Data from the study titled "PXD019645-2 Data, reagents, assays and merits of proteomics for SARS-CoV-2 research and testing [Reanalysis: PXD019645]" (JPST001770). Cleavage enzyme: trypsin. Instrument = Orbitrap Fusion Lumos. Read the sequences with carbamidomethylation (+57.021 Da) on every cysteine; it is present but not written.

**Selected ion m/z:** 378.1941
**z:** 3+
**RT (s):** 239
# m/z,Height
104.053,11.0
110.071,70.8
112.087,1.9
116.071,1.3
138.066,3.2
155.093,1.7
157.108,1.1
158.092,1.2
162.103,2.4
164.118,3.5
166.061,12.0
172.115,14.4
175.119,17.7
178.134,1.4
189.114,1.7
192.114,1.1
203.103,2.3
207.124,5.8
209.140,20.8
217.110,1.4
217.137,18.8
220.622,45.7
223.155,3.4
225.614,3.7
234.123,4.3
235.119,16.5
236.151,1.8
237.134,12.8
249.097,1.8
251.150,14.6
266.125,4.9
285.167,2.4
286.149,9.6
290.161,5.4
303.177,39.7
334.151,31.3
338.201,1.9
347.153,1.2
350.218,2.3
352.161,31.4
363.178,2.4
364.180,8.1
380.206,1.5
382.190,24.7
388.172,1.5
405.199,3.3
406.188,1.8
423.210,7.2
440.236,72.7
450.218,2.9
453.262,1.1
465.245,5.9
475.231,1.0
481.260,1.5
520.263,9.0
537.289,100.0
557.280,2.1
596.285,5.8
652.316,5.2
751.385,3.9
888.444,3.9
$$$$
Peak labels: imm. M = 104.053, imm. H = 110.071, imm. R-NH3 = 112.087, y1-H2O = 157.108, y1-NH3 = 158.092, y1 = 175.119, int(PH-CO) = 207.124, int(HV-CO) = 209.140, a2 = 217.137, y3++ = 220.622, int(LH-CO) = 223.155, int(PH) = 235.119, int(HV) = 237.134, int(LH) = 251.150, int(HQ) = 266.125, y2-H2O = 285.167, y2-NH3 = 286.149, y2 = 303.177, int(LHV) = 350.218, int(HVD) = 352.161, int(PHQ) = 363.178, b3-H2O = 364.180, b3 = 382.190, y3-NH3 = 423.210, y3 = 440.236, a4 = 453.262, int(LHVD) = 465.245, b4 = 481.260, y4-NH3 = 520.263, y4 = 537.289, b5 = 596.285, y5 = 652.316, y6 = 751.385, y7 = 888.444
Peptide: MLHVDPHQR - 0.99
Formula: C48H77N17O13S
Calculated mass: 1131.5607 Da
Precursor mass error: -0.2 ppm
Share of listed intensity explained: 84%
Backbone bonds with an ion: 7 of 8
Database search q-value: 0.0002
Residues the ladder does not order: M1-L2